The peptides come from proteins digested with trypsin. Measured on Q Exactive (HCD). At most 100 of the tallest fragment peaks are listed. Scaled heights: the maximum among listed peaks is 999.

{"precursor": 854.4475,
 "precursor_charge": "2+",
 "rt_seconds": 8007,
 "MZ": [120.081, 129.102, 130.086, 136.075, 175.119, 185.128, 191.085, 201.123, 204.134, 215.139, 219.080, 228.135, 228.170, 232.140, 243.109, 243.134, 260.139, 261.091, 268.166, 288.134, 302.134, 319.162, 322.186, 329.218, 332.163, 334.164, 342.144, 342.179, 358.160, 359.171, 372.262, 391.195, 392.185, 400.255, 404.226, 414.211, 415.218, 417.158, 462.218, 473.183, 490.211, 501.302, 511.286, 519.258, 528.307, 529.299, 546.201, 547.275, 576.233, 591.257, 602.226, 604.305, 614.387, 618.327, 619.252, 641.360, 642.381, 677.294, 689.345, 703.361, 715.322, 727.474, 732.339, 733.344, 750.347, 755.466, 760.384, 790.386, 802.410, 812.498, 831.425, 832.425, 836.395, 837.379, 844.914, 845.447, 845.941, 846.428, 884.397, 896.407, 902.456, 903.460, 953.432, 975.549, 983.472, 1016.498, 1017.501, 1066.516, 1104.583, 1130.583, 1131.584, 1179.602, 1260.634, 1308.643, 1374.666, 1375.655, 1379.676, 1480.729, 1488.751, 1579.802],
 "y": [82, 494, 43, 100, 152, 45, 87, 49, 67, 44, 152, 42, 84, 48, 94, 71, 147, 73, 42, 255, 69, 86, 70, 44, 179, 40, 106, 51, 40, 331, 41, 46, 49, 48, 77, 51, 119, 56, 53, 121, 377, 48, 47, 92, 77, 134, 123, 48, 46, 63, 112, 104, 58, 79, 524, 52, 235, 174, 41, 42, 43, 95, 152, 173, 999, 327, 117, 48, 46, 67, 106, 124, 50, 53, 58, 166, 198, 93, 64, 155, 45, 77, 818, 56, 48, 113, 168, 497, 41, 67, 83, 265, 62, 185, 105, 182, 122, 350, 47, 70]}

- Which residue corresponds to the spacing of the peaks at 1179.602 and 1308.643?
  Subtraction gives 129.041, which matches the residue mass of glutamate (E) (129.043).

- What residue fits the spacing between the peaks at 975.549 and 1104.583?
  The peaks are 129.034 apart, matching glutamate (E) with residue mass 129.043.

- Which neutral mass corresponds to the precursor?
  1706.880 Da = 2 × (m/z − 1.00728).

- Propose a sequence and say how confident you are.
  KVTAELLGYEAETAGR, 0.99

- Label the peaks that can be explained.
  175.119,y1 +R
232.140,y2 +G
404.226,y4 +TA
604.305,y6 +AE
733.344,y7 +E
896.407,y8 +Y
953.432,y9 +G
1066.516,y10 +L
1179.602,y11 +L
1308.643,y12 +E
1379.676,y13 +A
1480.729,y14 +T
1579.802,y15 +V
228.170,b2 +KV
329.218,b3 +T
400.255,b4 +A
529.299,b5 +E
642.381,b6 +L
755.466,b7 +L
975.549,b9 +GY
1104.583,b10 +E
703.361,b13++ +AET
511.286,b5-H2O
372.262,a4
501.302,a5
614.387,a6
727.474,a7
845.447,prec-H2O++
845.941,prec-NH3++
302.134,int(TAE)
415.218,int(TAEL)
136.075,imm Y
Probably co-isolated: M(ox)AIDEINAAGGVEVDGK, charge 2, m/z 852.91; its peaks: y2 204.134, b2 219.080, y3 319.162, b3 332.163, y5 547.275, b5 576.233, y8 760.384, y9 831.425, y10 902.456, y11 1016.498